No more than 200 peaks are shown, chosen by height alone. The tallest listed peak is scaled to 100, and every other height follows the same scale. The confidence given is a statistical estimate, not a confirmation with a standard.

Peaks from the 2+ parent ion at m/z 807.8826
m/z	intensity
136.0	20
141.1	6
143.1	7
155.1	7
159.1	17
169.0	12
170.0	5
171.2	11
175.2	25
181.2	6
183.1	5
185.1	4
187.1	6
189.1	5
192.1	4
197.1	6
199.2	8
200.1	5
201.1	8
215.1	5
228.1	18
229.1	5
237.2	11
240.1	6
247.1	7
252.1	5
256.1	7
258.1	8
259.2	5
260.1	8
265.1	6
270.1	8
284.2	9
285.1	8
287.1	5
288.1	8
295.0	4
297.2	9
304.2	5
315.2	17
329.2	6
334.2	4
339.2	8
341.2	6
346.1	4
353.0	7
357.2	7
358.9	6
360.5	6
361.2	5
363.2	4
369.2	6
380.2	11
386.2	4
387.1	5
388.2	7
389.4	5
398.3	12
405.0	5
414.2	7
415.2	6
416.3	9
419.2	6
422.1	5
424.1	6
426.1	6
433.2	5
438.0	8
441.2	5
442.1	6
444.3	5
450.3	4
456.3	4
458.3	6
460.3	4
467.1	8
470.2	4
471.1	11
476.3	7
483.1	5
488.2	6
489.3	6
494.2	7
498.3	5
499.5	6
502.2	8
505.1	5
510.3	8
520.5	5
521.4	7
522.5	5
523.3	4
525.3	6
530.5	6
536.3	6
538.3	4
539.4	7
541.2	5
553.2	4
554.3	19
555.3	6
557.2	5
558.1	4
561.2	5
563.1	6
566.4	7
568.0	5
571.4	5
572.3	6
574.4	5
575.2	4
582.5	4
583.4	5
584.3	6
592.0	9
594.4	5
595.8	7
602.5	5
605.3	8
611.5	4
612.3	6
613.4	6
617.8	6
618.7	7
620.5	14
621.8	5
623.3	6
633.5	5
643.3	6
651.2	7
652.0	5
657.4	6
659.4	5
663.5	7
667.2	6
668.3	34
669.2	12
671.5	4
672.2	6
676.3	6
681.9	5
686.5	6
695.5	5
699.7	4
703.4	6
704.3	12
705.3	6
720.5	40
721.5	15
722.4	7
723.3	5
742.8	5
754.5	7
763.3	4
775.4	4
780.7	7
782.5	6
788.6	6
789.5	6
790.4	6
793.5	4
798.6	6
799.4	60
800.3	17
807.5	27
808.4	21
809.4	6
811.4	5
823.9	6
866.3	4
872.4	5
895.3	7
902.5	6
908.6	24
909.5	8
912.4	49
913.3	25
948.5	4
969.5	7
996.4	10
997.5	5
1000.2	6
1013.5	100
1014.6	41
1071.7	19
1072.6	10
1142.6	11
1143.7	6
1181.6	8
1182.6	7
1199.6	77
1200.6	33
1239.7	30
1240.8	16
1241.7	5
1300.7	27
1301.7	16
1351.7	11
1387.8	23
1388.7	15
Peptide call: GGISTWTLMNSYER
Estimated probability: 99%
Elemental formula: C70H107N19O23S | Precursor error: -0.1 ppm | Share of listed intensity explained: 33% | Backbone bonds with an ion: 9 of 13
Labelled peaks: imm Y 136.0; imm W 159.1; y1 175.2; b3 228.1; b4-H2O 297.2; y2 304.2; b4 315.2; b5-H2O 398.3; b5 416.3; y3-NH3 450.3; y4-H2O 536.3; y4 554.3; y4 isotope 555.3; a6 574.4; y5 668.3; y5 isotope 669.2; b7 703.4; y7 912.4; y7 isotope 913.3; y8 1013.5; y8 isotope 1014.6; y9-H2O 1181.6; y9 1199.6; y9 isotope 1200.6; y10 1300.7; y10 isotope 1301.7; y11 1387.8; y11 isotope 1388.7

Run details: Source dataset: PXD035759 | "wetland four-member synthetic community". Conditions of this sample: organism: Ruminiclostridium cellulolyticum + Desulfovibrio vulgaris + Methanospirillum hungatei + Methanosaeta concilii; strain: H10 + Hildenborough + JF-1 + GP6; material: cells (quad-culture cell pellet); medium: modified VM medium with 10 g/L cellulose. Protein cleavage by trypsin. These are HCD spectra acquired on LTQ Orbitrap Elite. Fragment tolerance: 0.5 m/z.